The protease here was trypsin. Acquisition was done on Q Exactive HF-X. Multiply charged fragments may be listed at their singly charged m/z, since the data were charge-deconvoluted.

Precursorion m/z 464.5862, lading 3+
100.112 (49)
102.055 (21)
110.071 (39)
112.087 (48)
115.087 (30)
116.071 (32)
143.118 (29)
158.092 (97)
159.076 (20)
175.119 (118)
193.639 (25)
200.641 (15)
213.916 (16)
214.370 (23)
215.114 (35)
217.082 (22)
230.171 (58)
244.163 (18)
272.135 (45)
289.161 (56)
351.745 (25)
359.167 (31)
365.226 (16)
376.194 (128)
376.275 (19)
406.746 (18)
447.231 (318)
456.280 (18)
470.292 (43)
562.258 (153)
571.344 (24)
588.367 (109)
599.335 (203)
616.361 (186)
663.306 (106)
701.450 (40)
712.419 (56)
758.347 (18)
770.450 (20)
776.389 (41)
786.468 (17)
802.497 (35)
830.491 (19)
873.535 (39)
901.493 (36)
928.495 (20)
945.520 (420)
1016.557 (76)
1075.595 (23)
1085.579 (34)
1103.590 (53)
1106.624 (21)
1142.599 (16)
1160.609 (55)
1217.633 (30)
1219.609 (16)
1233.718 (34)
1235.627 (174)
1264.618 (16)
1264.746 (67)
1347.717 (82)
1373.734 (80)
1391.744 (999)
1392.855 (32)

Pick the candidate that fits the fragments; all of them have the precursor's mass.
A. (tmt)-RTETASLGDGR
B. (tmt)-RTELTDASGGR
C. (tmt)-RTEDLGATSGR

Choose B, (tmt)-RTELTDASGGR. b and y ions that find a matching peak: 7 for A, 17 for B and 8 for C.

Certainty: 0.99
Annotated peaks: 175.119 y1; 289.161 y3; 376.194 y4; 447.231 y5; 562.258 y6; 663.306 y7; 776.389 y8; 193.639 b1(2+); 244.163 b2(2+); 616.361 b3; 365.226 b4(2+); 830.491 b5; 945.520 b6; 1016.557 b7; 1103.590 b8; 1160.609 b9; 1217.633 b10; 158.092 y1-NH3; 215.114 y2-NH3; 272.135 y3-NH3; 359.167 y4-NH3; 470.292 b2-NH3; 599.335 b3-NH3; 712.419 b4-NH3; 406.746 b5-H2O(2+); 928.495 b6-NH3; 1085.579 b8-H2O; 1142.599 b9-H2O; 588.367 a3; 802.497 a5; 1075.595 a8; 1391.744 p; 159.076 AS internal; 217.082 TD internal; 102.055 immonium E; 112.087 immonium R-NH3; 230.171 cleaved tag